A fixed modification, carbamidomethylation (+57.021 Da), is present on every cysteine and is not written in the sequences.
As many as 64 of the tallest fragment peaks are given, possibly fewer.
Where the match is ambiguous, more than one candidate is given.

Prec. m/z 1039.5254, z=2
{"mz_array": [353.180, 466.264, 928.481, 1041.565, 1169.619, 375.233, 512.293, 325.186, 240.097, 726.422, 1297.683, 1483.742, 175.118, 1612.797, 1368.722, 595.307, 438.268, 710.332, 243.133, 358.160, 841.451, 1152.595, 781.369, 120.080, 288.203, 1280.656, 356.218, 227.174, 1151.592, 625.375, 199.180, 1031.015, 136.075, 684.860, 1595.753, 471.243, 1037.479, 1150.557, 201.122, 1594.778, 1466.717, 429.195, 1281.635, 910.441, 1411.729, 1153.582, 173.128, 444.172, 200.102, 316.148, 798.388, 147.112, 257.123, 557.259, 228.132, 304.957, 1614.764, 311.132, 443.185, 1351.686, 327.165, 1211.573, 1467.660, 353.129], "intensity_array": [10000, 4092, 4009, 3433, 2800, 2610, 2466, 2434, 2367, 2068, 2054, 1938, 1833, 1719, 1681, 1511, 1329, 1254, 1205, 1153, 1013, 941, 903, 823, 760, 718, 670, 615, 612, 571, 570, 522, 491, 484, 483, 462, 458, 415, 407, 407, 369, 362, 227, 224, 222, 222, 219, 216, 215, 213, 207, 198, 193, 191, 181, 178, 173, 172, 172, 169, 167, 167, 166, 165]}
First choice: [Gln->pyro-Glu]-QQLLEDAQQLSDTLHSLR
Chance of being right: 99%
Molecular formula: C88H144N26O32
Calculated mass: 2077.0440 Da
Error: -3.7 ppm
Matched intensity: 93%
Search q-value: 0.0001
Protein: Chromosome transmission fidelity protein 18 homolog (Chtf18, Q8BIW9)
Position in protein: 232-249
Precursor neutral mass: 2077.036 Da
Annotated peaks: 173.128 (int(LS-CO)), 175.118 (y_1+), 199.180 (int(LL-CO)), 200.102 (int(AQ)), 201.122 (int(LS)), 227.174 (int(LL)), 240.097 (b_2+), 243.133 (int(LE)), 257.123 (int(QQ)), 288.203 (y_2+), 316.148 (int(LSD)), 325.186 (a_3+), 353.180 (b_3+), 356.218 (int(LLE)), 358.160 (int(LED)), 375.233 (y_3+), 429.195 (int(LEDA)), 438.268 (a_4+), 443.185 (int(DAQQ)), 444.172 (int(EDAQ)), 466.264 (b_4+), 471.243 (int(LLED)), 512.293 (y_4+), 595.307 (b_5+), 625.375 (y_5+), 684.860 (y_12++), 710.332 (b_6+), 726.422 (y_6+), 781.369 (b_7+), 798.388 (y_14-NH3++), 841.451 (y_7+), 928.481 (y_8+), 1031.015 (prec-NH3++), 1037.479 (b_9+), 1041.565 (y_9+), 1152.595 (y_10-NH3+), 1169.619 (y_10+), 1280.656 (y_11-NH3+), 1297.683 (y_11+), 1351.686 (y_12-NH3+), 1368.722 (y_12+), 1466.717 (y_13-NH3+), 1483.742 (y_13+), 1594.778 (y_14-H2O+), 1595.753 (y_14-NH3+), 1612.797 (y_14+)

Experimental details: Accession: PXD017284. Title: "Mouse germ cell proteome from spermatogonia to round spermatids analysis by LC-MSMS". Sample source (organism): Mus musculus. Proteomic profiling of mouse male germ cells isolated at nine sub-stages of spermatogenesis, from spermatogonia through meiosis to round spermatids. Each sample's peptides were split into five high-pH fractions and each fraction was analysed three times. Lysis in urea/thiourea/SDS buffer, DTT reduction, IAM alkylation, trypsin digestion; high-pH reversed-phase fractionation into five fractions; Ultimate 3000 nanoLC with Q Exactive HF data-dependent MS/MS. Sample details: material: male germ cells; fraction: fraction 2. Enzyme used for proteolysis: trypsin. Precursors were fragmented using HCD; instrument: Q Exactive HF.